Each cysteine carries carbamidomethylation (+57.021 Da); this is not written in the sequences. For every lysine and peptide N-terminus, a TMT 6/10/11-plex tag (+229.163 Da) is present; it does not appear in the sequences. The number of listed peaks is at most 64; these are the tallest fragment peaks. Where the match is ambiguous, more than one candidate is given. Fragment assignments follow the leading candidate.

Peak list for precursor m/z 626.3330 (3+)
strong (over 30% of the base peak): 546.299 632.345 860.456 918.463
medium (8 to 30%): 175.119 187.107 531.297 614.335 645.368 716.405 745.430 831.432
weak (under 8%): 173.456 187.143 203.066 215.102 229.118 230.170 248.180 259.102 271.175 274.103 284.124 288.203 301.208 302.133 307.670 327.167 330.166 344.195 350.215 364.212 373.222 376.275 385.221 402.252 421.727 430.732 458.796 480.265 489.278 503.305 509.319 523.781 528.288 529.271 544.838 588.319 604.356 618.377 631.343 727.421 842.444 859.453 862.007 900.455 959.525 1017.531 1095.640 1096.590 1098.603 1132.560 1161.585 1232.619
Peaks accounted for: 860.456: b6+; 546.299: y5+; 632.345: b4+; 918.463: y9+; 645.368: y6+; 716.405: y7+; 831.432: y8+; 531.297: b3+; 745.430: b5+; 614.335: b4-H2O+; 187.107: int VS; 175.119: y1+; 489.278: y4+; 230.170: tag ion; 229.118: int ID; 1132.560: y11+; 402.252: b2+; 959.525: b7+; 274.103: int SDA; 1161.585: b9+; 284.124: int DVS-H2O; 203.066: int SD; 301.208: b1+; 215.102: int DV; 1017.531: y10+; 727.421: b5-H2O+; 330.166: int TID; 900.455: y9-H2O+; 288.203: y2+; 529.271: y5-NH3+; 842.444: b6-H2O+; 302.133: int DVS; 259.102: int GSN; 1232.619: b10+; 271.175: y2-NH3+; 503.305: a3+; 385.221: y3-NH3+; 528.288: y5-H2O+
Top candidate: ATETIDVSDAVGSNIR
How sure: 99%
Calculated mass: 1875.9741 Da
Precursor mass error: +1.6 ppm
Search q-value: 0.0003
Neutral mass: 1875.977 Da
Residues whose order the peaks leave open: S13-N14

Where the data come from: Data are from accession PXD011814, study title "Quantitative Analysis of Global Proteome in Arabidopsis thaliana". Biological source: Arabidopsis thaliana. Conditions of this sample: material: seedling. Enzyme used for proteolysis: trypsin. The fragmentation method was HCD, and the measurements were made on Q Exactive.